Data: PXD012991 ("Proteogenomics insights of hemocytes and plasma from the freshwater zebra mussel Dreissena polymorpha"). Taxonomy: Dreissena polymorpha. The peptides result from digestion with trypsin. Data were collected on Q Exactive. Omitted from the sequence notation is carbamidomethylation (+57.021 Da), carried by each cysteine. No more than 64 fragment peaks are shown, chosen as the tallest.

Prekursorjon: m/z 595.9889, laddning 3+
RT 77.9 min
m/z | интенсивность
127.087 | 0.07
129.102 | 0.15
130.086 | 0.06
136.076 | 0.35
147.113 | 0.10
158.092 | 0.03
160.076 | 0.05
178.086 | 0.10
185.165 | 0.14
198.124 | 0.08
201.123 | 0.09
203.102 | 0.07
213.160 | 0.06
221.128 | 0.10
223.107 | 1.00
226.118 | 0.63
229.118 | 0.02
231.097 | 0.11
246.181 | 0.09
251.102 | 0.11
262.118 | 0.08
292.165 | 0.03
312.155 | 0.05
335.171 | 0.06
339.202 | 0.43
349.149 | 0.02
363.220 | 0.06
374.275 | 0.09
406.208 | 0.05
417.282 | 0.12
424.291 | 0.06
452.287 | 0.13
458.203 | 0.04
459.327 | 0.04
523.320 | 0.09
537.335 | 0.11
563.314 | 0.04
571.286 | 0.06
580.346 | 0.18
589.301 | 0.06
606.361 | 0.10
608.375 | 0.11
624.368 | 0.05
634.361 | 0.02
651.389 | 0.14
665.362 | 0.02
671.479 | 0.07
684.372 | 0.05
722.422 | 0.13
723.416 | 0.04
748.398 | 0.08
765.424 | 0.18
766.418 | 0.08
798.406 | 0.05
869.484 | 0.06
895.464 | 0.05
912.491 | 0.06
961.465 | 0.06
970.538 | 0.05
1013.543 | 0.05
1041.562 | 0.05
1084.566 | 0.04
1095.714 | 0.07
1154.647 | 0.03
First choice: SYPQLLATFNAYK(carb)VK (90%)
Modifications: carbamylation on K13; Monoisotopic mass: 1784.9461 Da; Matched intensity: 68%; Protein: Annexin (DPMN_098065, A0A9D4R6A9); Protein's organism: Dreissena polymorpha; Observed mass: 1784.945 Da; Order not shown by the fragments: S1-Y2, P3-L5
Fragment annotation:
* 147.113 = y1
* 246.181 = y2
* 417.282 = y3
* 580.346 = y4
* 651.389 = y5
* 765.424 = y6
* 912.491 = y7
* 1013.543 = y8
* 1084.566 = y9
* 251.102 = b2
* 589.301 = b5
* 129.102 = y1-H2O
* 130.086 = y1-NH3
* 563.314 = y4-NH3
* 634.361 = y5-NH3
* 748.398 = y6-NH3
* 895.464 = y7-NH3
* 458.203 = b4-H2O
* 571.286 = b5-H2O
* 684.372 = b6-H2O
* 223.107 = a2
* 198.124 = internal PQ-CO
* 226.118 = internal PQ
* 262.118 = internal FN
* 335.171 = internal YK(carb)
* 339.202 = internal PQL
* 349.149 = internal NAY
* 406.208 = internal AYK(carb)
* 452.287 = internal PQLL
* 523.320 = internal PQLLA
* 624.368 = internal PQLLAT
* 136.076 = imm. Y